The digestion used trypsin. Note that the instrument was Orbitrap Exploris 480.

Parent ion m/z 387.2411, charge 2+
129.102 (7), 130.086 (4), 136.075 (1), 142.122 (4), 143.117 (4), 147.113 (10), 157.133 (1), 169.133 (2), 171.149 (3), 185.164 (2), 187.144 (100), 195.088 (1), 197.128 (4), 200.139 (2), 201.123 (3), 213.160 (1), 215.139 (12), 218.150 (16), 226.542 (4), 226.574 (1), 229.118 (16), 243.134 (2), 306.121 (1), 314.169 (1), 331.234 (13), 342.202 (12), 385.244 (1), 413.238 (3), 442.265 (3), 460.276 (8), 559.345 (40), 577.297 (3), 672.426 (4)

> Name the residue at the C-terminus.
Lysine (K).

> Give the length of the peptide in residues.
The peptide is 7 residues long.

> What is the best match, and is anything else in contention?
{"TIVELAK": "99%"}

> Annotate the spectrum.
129.102 -> y1-H2O; 130.086 -> y1-NH3; 147.113 -> y1; 185.164 -> internal IV-CO; 187.144 -> a2; 197.128 -> b2-H2O; 200.139 -> y2-H2O; 201.123 -> y2-NH3; 213.160 -> internal IV; 215.139 -> b2; 218.150 -> y2; 229.118 -> internal VE; 243.134 -> internal EL; 314.169 -> internal ELA; 331.234 -> y3; 342.202 -> internal IVE; 413.238 -> internal VELA; 442.265 -> y4-H2O; 460.276 -> y4; 559.345 -> y5; 672.426 -> y6

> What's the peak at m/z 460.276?
The ion y4 accounts for m/z 460.276: the last 4 residues (ELAK), charge 1+.